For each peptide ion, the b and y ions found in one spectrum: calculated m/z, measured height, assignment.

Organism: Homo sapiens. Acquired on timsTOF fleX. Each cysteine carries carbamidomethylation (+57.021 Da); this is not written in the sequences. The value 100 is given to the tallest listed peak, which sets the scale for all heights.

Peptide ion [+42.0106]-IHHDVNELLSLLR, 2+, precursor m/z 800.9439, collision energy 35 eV
488.3191; 52 y4
1000.4847; 37 b8
1056.6411; 6 y9
1113.5687; 31 b9
1171.6681; 100 y10

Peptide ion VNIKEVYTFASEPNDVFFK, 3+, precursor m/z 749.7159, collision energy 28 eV
433.7240; 84 y7++
441.2496; 44 y3
474.2635; 71 b8++
547.7977; 100 b9++
577.2798; 49 y10++
583.3162; 32 b10++
626.8323; 84 b11++
683.4086; 39 b6
691.3535; 58 b12++
701.3379; 39 y12++
769.3879; 39 y6
846.4720; 50 b7
866.4407; 99 y7
947.5197; 52 b8
977.4833; 59 b17++
995.4833; 21 y8
1082.5153; 79 y9
1094.5880; 40 b9
1153.5524; 31 y10
1165.6252; 20 b10
1252.6572; 41 b11
1300.6208; 34 y11

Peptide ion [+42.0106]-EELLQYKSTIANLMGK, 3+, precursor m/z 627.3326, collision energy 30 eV
467.7549; 57 y9++
473.7477; 58 b7++
517.2637; 88 b8++
624.3295; 48 b10++
633.3389; 24 y6
677.3634; 51 y12++
790.4474; 100 y14++
847.4706; 41 y8
934.5026; 59 y9
946.4880; 38 b7
1033.5200; 37 b8

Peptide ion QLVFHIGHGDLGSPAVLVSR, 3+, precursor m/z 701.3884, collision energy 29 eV
341.2183; 12 b3
361.2194; 70 y3
371.2345; 40 y7++
466.7587; 98 b8++
474.3035; 52 y4
488.2867; 24 b4
552.7829; 68 b10++
573.3719; 52 y5
609.3250; 64 b11++
625.3456; 63 b5
637.8356; 83 b12++
644.4090; 33 y6
654.3569; 100 y13++
681.3517; 60 b13++
738.4297; 54 b6
741.4617; 55 y7
795.4512; 23 b7
807.9391; 59 y16++
828.4938; 40 y8
881.4734; 38 y17++
885.5153; 72 y9
931.0076; 44 y18++
987.5496; 73 y19++
989.5316; 34 b9
998.5993; 59 y10
1104.5585; 57 b10
1170.6477; 35 y12
1364.7281; 36 y14

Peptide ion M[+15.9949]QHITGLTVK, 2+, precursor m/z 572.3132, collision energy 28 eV
413.1602; 84 b3
517.3344; 59 y5
618.3821; 37 y6
627.2919; 100 b5
731.4662; 41 y7
797.3975; 41 b7
868.5251; 58 y8

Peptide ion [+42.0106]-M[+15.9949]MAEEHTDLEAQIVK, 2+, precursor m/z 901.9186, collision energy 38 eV
359.2653; 100 y3
487.3239; 70 y4
558.3610; 84 y5
787.2750; 76 b6
1153.6212; 37 y10
1245.4762; 30 b10

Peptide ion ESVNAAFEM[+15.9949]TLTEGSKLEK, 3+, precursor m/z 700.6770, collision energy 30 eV
430.1932; 25 b4
501.2303; 50 b5
604.3665; 26 y5
661.3879; 31 y6
691.3476; 51 y12++
764.8818; 100 y13++
790.4305; 37 y7
800.4004; 37 y14++
835.9189; 48 y15++
891.4782; 40 y8
892.9404; 45 y16++
942.4746; 39 y17++
995.4139; 14 b9
1004.5623; 12 y9
1528.7563; 12 y13

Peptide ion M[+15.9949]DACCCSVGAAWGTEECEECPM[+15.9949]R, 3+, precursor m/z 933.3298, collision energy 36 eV
419.1651; 89 y6++
419.2071; 68 y3
579.2378; 63 y4
628.2230; 55 y9++
678.7469; 53 y10++
708.2803; 100 y5
800.2972; 81 y12++
814.1987; 34 b6
835.8158; 71 y13++
837.3229; 46 y6
899.8451; 83 y15++
901.2307; 35 b7
997.3536; 32 y7
1000.2991; 21 b8
1128.3577; 34 b10
1199.3948; 49 b11
1255.4388; 21 y9
1268.4598; 64 y21++
1413.5079; 59 y11

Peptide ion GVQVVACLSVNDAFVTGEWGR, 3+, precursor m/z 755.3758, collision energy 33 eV
483.2926; 49 b5
554.3297; 44 b6
604.2838; 48 y5
626.2913; 47 y11++
705.3315; 100 y6
714.3604; 43 b7
804.3999; 35 y7
827.4444; 68 b8
951.4683; 43 y8
1022.5054; 19 y9
1251.5753; 37 y11
1313.6519; 18 b13

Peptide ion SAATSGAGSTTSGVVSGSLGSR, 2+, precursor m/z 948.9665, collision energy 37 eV
475.2147; 97 b6
546.2518; 100 b7
663.3420; 81 y7
762.4105; 39 y8
791.3530; 81 b10
918.5003; 27 y10
979.4327; 71 b12
1005.5323; 73 y11
1234.5909; 61 b15
1294.6598; 81 y14
1351.6812; 100 y15
1566.7719; 66 y18